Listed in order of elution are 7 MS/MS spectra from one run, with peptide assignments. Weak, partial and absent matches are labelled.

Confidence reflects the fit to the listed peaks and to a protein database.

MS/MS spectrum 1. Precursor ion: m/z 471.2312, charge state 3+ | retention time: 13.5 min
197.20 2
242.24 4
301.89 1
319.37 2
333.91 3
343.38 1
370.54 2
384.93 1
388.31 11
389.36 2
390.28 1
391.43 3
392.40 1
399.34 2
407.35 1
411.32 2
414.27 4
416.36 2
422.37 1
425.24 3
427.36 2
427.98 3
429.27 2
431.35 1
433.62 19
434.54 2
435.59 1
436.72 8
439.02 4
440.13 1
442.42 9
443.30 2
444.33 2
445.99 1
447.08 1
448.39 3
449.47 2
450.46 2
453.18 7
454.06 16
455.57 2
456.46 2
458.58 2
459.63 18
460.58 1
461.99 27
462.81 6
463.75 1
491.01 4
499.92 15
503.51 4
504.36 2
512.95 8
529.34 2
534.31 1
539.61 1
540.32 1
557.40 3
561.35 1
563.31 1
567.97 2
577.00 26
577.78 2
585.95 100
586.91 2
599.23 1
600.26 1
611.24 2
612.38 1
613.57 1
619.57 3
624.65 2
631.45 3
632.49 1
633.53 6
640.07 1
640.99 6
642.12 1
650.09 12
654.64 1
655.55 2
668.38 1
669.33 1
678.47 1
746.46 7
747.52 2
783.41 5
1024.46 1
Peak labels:
388.31: y4
631.45: y6 +QD
746.46: y7 +D
442.42: y8 2+ +H
499.92: y9 2+ +N(deam)
557.40: y10 2+ +D
585.95: y11 2+ +G
650.09: y12 2+ +K
414.27: b4
391.43: b7 2+ +N(deam)HD
512.95: b9 2+ +QD
633.53: b12 2+ +AGI
640.99: y12-H2O 2+
577.00: b11 2+ or y11-H2O 2+
389.36: y4 13C
632.49: y6 13C
747.52: y7 13C
Proposed peptide: LKGDN(deam)HDQDAGIK
Assignment confidence: 98%
Other contenders: none

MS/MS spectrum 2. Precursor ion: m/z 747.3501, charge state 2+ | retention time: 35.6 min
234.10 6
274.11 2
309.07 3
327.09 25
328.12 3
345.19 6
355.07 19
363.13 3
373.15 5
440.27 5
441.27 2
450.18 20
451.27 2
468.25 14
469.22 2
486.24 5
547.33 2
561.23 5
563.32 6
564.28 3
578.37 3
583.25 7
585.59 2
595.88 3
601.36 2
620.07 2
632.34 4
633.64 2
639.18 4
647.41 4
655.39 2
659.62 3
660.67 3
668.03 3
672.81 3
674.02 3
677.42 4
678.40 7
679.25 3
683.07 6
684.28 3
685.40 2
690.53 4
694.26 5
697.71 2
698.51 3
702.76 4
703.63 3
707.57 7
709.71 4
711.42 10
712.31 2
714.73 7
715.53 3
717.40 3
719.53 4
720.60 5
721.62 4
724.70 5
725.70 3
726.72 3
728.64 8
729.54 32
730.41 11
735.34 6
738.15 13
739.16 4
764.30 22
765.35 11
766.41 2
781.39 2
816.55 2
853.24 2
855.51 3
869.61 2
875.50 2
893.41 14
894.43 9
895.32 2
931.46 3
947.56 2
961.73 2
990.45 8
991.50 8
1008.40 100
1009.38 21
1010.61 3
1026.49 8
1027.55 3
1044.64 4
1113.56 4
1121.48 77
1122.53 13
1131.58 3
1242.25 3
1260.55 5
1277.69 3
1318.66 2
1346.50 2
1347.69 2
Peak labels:
234.10: y2 +SK
363.13: y3 +E
450.18: y4 +S
563.32: y5 +L
677.42: y6 +N
764.30: y7 +S
893.41: y8 +E
1008.40: y9 +N(deam)
1121.48: y10 +I
274.11: b3 +ESG
373.15: b4 +V
486.24: b5 +I
601.36: b6 +N(deam)
931.46: b9 +ESN
1131.58: b11 +LS
990.45: y9-H2O
355.07: b4-H2O
468.25: b5-H2O
583.25: b6-H2O
1026.49: b10-H2O
1113.56: b11-H2O
738.15: precursor-H2O 2+
451.27: y4 13C
564.28: y5 13C
765.35: y7 13C
894.43: y8 13C
1009.38: y9 13C
1027.55: b10-H2O 13C
1122.53: y10 13C
Proposed peptide: ESGVIN(deam)ESNLSESK
Assignment confidence: 95%
Other contenders: ESGVINESN(deam)LSESK - 5%
Same sequence; the site is what is uncertain.

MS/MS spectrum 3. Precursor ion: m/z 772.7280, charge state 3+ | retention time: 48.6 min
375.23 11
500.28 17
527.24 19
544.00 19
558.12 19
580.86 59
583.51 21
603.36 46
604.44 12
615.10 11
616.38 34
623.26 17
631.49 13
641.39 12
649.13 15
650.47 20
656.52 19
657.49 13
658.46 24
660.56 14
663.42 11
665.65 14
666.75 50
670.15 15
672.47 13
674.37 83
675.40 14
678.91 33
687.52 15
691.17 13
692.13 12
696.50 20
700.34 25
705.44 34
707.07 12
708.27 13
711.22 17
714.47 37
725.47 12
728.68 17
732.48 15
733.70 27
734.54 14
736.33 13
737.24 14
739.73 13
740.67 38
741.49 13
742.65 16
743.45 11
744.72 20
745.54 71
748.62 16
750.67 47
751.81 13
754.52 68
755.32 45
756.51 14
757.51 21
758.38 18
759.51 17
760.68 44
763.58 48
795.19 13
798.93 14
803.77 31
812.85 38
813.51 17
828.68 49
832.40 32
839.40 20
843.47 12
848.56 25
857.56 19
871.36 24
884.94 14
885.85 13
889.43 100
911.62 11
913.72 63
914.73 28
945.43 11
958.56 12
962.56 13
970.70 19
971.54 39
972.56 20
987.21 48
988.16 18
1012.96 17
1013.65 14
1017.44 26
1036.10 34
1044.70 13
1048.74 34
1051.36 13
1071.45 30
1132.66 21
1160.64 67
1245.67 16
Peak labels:
375.23: y3 +EAR
603.36: y5 +DI
674.37: y6 +A
745.54: y7 +A
958.56: y19 2+
987.21: y20 2+ +G
527.24: b5
871.36: b8 +ENT
970.70: b20 2+
604.44: y5 13C
675.40: y6 13C
Proposed peptide: IEVGKENTTIIDGAGAAADIEAR as its M+2 isotope
Assignment confidence: 70%
Other contenders: IEVGKEN(deam)TTIIDGAGAAADIEAR as its M+1 isotope - 20%
Deamidation and a 13C precursor both add about 1 Da.

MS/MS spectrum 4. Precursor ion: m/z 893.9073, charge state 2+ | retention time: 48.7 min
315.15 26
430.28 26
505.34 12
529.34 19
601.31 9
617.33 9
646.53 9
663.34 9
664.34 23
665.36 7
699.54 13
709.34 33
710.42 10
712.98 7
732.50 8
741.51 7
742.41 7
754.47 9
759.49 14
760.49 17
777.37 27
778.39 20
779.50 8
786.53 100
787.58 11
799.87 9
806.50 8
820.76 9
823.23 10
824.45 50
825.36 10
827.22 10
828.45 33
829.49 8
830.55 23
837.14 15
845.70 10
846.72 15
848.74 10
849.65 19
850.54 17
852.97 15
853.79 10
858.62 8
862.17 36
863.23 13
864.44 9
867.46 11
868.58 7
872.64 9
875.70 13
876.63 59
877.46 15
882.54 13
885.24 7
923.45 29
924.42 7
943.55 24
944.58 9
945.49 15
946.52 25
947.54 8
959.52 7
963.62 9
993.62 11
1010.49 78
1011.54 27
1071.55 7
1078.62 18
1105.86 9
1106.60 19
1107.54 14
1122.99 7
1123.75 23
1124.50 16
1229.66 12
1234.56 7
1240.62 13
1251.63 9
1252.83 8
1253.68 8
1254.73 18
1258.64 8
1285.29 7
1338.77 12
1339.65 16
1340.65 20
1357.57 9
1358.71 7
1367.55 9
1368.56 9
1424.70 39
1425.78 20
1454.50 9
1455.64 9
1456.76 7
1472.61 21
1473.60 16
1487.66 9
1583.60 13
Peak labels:
315.15: y3 +PAK
430.28: y4 +D
529.34: y5 +V
699.54: y7 +GI
828.45: y8 +E
943.55: y9 +D
1106.60: y10 +Y
1253.68: y11 +M(ox)
1367.55: y12 +N
1424.70: y13 +G
712.98: y13 2+
786.53: y14 2+ +F
663.34: b6-NH3
1240.62: b11-NH3
1339.65: b12-NH3
505.34: a5
829.49: y8 13C
944.58: y9 13C
1107.54: y10 13C
1368.56: y12 13C
1425.78: y13 13C
Proposed peptide: N(deam)VFGNM(ox)YDEGIVDPAK as its M+1 isotope
Assignment confidence: 60%
Other contenders: NVFGN(deam)M(ox)YDEGIVDPAK as its M+1 isotope - 25%

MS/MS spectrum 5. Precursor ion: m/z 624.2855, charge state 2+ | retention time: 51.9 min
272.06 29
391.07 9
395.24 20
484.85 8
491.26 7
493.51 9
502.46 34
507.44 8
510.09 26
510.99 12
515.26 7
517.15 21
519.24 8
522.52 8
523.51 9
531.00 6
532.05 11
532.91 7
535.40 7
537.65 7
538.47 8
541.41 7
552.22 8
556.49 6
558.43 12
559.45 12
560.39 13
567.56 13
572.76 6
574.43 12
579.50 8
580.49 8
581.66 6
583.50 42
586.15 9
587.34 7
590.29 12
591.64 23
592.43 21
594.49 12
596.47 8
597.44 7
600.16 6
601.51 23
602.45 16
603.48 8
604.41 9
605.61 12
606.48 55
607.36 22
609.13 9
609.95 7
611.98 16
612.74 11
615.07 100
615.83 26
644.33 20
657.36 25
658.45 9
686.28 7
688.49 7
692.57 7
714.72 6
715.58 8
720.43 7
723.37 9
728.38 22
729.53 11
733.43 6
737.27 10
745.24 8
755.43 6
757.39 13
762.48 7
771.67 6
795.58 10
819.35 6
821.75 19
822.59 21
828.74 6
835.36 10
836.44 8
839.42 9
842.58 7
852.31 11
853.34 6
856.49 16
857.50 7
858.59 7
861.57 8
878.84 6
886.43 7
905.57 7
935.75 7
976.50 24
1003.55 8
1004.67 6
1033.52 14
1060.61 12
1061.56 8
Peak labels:
395.24: y3 +TFK
657.36: y5 +FD
728.38: y6 +A
856.49: y7 +Q
1003.55: y8 +M(ox)
502.46: y8 2+
1060.61: y9 +G
391.07: b3 +WGM(ox)
519.24: b4 +Q
590.29: b5 +A
737.27: b6 +F
852.31: b7 +D
839.42: y7-NH3
835.36: b7-NH3
491.26: a4
615.07: precursor-H2O 2+
658.45: y5 13C
729.53: y6 13C
853.34: b7 13C
857.50: y7 13C
1004.67: y8 13C
1061.56: y9 13C
Proposed peptide: WGM(ox)QAFDTFK as its M+1 isotope
Assignment confidence: 99%
Other contenders: none

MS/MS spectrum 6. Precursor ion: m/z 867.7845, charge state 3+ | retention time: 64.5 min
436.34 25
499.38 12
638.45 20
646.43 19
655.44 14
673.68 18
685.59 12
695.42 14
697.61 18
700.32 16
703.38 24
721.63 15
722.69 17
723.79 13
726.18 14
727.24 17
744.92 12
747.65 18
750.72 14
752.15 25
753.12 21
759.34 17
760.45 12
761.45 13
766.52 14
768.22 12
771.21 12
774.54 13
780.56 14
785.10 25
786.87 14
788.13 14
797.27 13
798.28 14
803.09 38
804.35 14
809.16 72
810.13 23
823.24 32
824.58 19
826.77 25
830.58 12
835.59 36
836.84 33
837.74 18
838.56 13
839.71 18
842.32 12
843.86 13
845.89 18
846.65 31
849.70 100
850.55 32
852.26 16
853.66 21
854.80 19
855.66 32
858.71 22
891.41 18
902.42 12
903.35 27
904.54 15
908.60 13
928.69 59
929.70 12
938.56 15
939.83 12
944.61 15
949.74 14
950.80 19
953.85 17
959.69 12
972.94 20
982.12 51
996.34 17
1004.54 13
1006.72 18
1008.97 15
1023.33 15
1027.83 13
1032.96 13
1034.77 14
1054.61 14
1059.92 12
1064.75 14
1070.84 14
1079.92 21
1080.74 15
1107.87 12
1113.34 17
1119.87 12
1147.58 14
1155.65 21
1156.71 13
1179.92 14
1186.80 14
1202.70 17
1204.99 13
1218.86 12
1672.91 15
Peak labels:
646.43: y6
703.38: y7 +G
928.69: y10 +GPA
700.32: y15 2+
855.66: y18 2+ +DPV
638.45: b5
695.42: b6 +G
1006.72: b9 +PVD
1202.70: b11 +PV
788.13: b15 2+
774.54: y8 or b7-H2O
929.70: y10 13C
Proposed peptide: VIYYVGPVDPVGDEAVGPAGPTTATR
Assignment confidence: 90%
Other contenders: none

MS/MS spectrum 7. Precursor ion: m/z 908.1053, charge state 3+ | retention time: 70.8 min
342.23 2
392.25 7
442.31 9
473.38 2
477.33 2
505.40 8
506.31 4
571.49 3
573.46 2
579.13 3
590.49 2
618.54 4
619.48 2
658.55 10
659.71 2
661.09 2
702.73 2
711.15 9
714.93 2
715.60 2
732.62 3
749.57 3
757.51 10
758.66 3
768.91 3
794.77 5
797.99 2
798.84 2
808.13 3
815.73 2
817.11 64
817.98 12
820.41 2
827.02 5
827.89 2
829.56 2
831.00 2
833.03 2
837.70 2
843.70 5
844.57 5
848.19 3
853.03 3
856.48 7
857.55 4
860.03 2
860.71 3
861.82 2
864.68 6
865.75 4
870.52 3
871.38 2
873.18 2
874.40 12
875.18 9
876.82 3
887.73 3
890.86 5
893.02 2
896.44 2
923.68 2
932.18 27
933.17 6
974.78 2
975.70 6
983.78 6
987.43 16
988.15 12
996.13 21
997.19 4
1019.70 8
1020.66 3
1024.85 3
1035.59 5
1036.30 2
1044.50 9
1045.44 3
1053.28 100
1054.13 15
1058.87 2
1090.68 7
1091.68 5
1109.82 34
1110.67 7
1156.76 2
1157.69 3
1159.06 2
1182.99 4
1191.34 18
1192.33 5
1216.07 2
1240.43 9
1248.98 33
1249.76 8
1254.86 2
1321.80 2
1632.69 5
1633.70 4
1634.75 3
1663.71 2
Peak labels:
442.31: y4
571.49: y5 +E
658.55: y6 +S
757.51: y7 +V
1019.70: y9 +YV
1156.76: y10 +H
711.15: y12 2+ +TY
817.11: y14 2+ +PN(deam)
874.40: y15 2+ +D
932.18: y16 2+ +D
996.13: y17 2+ +Q
1053.28: y18 2+ +N
1109.82: y19 2+ +L
1191.34: y20 2+ +Y
1248.98: y21 2+ +D
342.23: b3 +LLD
505.40: b4 +Y
618.54: b5 +L
732.62: b6 +N
860.71: b7 +Q
975.70: b8 +D
1090.68: b9 +D
983.78: b16 2+
590.49: a5
987.43: y17-H2O 2+ or y17-NH3 2+
506.31: b4 13C
659.71: y6 13C
758.66: y7 13C
861.82: b7 13C
1020.66: y9 13C
1091.68: b9 13C
Proposed peptide: LLDYLNQDDPN(deam)TYHYVVSEPLGR
Assignment confidence: 80%
Other contenders: none

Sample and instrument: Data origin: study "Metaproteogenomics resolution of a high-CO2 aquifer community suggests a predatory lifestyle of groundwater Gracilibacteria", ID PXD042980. Metaproteogenomics of a high-CO2 cold-water geyser groundwater community enriched in Gracilibacteria, sampled over a 12-day time series. Groundwater was sequentially filtered onto 0.2-µm and 0.1-µm filters; metaproteomes were measured for a time series of 0.2-µm filters, pooled size fractions and a bulk 0.1-µm filter to infer Gracilibacteria lifestyle from expressed proteins. Filter protein extraction (SDS, sonication, TCA precipitation), SDS-PAGE with ten gel slices per lane, in-gel trypsin digestion; C18 nanoLC (82 min gradient) on LTQ Orbitrap Elite, CID top 20 DDA. Sample conditions: organism: groundwater microbial community; material: filtered groundwater biomass; setting: high-CO2 cold-water geyser groundwater; extract: SDS protein extract, in-gel tryptic digest. Protein digestion was performed with trypsin. The spectra come from LTQ Orbitrap Elite, and fragmentation was by CID. Fragment tolerance: 0.5 m/z.